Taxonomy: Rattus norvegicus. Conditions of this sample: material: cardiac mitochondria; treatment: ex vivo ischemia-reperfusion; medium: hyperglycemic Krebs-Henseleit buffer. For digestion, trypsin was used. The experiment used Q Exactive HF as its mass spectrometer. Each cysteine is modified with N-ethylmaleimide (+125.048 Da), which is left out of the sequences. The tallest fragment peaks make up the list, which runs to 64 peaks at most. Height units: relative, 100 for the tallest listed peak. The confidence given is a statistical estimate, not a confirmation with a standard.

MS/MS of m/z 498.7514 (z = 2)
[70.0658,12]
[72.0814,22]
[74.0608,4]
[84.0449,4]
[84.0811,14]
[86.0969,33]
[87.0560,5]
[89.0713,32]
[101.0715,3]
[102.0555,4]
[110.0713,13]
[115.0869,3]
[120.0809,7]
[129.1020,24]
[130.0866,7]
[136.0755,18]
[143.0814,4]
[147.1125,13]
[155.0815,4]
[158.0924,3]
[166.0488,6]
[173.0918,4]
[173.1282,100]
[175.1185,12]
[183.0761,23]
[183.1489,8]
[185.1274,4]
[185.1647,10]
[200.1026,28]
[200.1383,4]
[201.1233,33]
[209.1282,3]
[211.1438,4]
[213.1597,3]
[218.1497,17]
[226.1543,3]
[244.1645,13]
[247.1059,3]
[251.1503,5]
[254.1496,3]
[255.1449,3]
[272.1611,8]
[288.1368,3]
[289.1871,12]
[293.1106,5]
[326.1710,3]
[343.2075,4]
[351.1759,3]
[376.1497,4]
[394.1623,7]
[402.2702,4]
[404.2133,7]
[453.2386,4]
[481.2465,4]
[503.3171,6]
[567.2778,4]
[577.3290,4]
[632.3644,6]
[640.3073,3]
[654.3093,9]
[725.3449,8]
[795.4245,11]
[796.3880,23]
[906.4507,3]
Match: SLAASYGEAK
ID confidence: 99%
Mods: none | Formula: C43H69N11O16 | Calculated mass: 995.4924 Da | Matched intensity: 54% | Backbone bonds with an ion: 7 of 9 | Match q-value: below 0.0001 | Protein's organism: Rattus norvegicus | Measured neutral mass: 995.488 Da
Matched peaks: a_2 (173.1282), b_2 (201.1233), immonium L/I (86.0969), y_1-H2O (129.1020), y_8 (796.3880), immonium Y (136.0755), y_2 (218.1497), immonium K-NH3 (84.0811), y_1 (147.1125), a_3 (244.1645), y_6 (654.3093), b_3 (272.1611), y_7 (725.3449), y_4 (404.2133), y_1-NH3 (130.0866), immonium E-H2O (84.0449), y_5 (567.2778), immonium E (102.0555), AA internal (143.0814), y_2-H2O (200.1383), LA internal (185.1274), b_3-H2O (254.1496), AA-CO internal (115.0869)
Likely also present: AQYETIAAK [z=2] - b_2 (200.1026), y_3 (289.1871), y_4 (402.2702), y_5 (503.3171), y_6 (632.3644), y_7 (795.4245)